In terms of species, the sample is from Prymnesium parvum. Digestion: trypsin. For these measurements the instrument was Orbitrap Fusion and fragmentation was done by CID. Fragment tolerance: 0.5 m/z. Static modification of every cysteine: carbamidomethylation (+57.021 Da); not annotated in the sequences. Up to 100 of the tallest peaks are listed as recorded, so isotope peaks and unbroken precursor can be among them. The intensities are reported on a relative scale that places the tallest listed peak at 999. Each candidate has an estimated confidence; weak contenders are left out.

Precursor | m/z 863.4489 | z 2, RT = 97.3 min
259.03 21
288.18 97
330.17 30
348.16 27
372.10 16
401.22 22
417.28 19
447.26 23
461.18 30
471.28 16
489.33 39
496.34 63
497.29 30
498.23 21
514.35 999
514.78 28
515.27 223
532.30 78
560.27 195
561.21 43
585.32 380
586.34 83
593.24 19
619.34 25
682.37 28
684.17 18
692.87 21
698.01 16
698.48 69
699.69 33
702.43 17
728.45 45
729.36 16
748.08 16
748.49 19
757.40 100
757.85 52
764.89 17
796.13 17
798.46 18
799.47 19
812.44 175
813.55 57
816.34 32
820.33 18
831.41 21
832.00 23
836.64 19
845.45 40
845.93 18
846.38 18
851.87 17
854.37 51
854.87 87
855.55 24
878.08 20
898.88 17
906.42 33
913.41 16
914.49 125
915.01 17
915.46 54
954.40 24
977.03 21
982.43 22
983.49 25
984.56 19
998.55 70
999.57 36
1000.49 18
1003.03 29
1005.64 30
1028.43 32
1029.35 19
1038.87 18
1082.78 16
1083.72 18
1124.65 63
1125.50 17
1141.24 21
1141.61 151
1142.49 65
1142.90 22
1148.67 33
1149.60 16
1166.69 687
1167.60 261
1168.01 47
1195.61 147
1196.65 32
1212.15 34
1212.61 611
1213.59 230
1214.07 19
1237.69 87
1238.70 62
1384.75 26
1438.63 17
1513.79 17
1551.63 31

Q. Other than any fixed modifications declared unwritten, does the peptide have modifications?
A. Yes, it is modified: oxidation on M4.

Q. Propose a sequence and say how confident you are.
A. VIEM[+15.9949]APAWNLAPELR (prob. 99%)

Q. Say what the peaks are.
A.
ion	m/z
y2	288.18
y3	417.28
y4	514.35
y5	585.32
y6	698.48
y7	812.44
y8	998.55
y10	1166.69
y11	1237.69
y11(2+)	619.34
y12	1384.75
y12(2+)	692.87
y13(2+)	757.40
b4	489.33
b5	560.27
b7	728.45
b8	914.49
b9	1028.43
b10	1141.61
b11	1212.61
y4-H2O	496.34
y10-H2O	1148.67
b10-NH3	1124.65
b11-NH3	1195.61
a4	461.18
a5	532.30
b5+i	561.21
y5+i	586.34
b7+i	729.36
y7+i	813.55
y8+i	999.57
b9+i	1029.35
b10-NH3+i	1125.50
b10+i	1142.49
y10+i	1167.60
b11-NH3+i	1196.65
b11+i	1213.59
y11+i	1238.70

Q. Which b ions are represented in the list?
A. b4, b5, b7, b8, b9, b10 and b11.

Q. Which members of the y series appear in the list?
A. y2, y3, y4, y5, y6, y7, y8, y10, y11, y12 and y13.

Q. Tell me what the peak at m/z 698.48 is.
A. For m/z 698.48, the assignment is y6: the last 6 residues (LAPELR), charge 1+.